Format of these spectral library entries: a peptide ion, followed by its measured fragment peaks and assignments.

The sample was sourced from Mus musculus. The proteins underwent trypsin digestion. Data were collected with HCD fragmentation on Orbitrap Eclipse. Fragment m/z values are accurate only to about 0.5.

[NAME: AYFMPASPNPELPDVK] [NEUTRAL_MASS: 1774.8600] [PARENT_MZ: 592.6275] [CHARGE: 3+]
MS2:
185.11 <154>
199.15 <147>
201.03 <212>
207.15 <558> [a2+]
212.15 <293>
227.11 <171>
235.17 <516> [b2+]
246.24 <335> [y2+]
251.10 <156>
256.12 <322>
340.37 <166>
382.10 <563> [b3+]
383.07 <137> [b3+ iso1]
399.20 <357> [y7++]
424.26 <159> [b8-H2O++]
458.23 <408> [y4+]
467.15 <193>
479.20 <179>
479.86 <193>
505.01 <226> [y9++]
523.26 <240>
539.26 <164>
548.08 <125>
552.37 <147>
571.41 <170> [y5+]
583.23 <237>
623.25 <135>
632.51 <602> [y12++]
636.60 <189>
686.27 <126>
694.38 <129>
698.01 <130> [y13++]
774.99 <171>
797.47 <1000> [y7+]
798.37 <264> [y7+ iso1]
815.44 <122> [b15++]
822.33 <163>
956.44 <147>
958.53 <169>
1008.60 <302> [y9+]
END
P(correct): 99%

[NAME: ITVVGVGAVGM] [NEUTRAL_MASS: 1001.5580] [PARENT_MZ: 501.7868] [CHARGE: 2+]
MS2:
183.04 <128>
185.18 <230>
187.10 <154> [a2+]
197.22 <130> [b2-H2O+]
203.09 <179>
207.13 <1000> [y2+]
213.12 <205>
228.09 <291>
285.25 <406>
296.18 <365> [b3-H2O+]
306.20 <281> [y3+]
314.28 <134> [b3+]
339.25 <276>
353.19 <127>
356.23 <320>
371.17 <129>
384.23 <280>
391.73 <141>
404.13 <151>
413.27 <143> [b4+]
434.27 <243> [y5+]
438.35 <276>
452.36 <330> [b5-H2O+]
456.34 <193>
470.31 <210> [b5+]
483.31 <186>
497.28 <164>
551.40 <197> [b6-H2O+]
564.25 <510>
565.38 <132>
566.31 <251>
580.35 <214>
584.26 <174>
598.53 <144>
626.40 <149> [b7+]
669.58 <157>
677.38 <203>
679.42 <454> [b8-H2O+]
685.27 <130>
697.55 <311> [b8+]
END
P(correct): 99%